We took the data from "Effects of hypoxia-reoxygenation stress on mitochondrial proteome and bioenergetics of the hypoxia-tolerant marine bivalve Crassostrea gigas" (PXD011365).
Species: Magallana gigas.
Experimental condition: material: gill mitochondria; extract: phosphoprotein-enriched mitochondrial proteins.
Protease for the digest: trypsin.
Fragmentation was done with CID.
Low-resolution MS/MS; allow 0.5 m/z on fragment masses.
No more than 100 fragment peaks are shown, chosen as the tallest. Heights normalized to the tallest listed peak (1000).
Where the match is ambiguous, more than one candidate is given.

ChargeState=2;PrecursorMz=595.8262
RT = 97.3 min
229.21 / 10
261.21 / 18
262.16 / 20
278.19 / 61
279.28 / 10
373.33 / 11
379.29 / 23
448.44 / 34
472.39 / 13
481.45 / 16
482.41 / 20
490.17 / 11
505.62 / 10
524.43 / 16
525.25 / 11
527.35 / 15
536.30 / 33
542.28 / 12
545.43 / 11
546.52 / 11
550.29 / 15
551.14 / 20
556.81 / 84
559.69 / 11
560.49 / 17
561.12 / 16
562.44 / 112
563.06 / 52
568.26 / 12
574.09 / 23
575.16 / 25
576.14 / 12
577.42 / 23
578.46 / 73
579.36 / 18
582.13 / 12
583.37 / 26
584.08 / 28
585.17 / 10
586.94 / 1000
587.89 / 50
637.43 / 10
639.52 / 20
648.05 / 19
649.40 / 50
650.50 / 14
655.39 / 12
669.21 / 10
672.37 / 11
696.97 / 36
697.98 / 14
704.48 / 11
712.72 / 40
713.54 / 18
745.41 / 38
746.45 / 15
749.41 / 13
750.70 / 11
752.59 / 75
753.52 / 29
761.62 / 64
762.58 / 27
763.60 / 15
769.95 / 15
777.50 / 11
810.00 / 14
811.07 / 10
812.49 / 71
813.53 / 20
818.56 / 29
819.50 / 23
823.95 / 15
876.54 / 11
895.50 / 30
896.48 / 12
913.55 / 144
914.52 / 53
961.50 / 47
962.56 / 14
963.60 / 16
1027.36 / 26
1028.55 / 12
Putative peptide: YNTYIYLLK (prob. 99%)
Mods: none | Theoretical neutral mass: 1189.6383 Da | Precursor mass error: -0.4 ppm | Bond coverage: 4 of 8 | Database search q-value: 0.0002 | Neutral mass: 1189.638 Da
Ions assigned: 536.30 = y4, 649.40 = y5, 812.49 = y6, 913.55 = y7, 278.19 = b2, 379.29 = b3, 895.50 = y7-H2O, 586.94 = p-H2O^2, 650.50 = y5+i, 813.53 = y6+i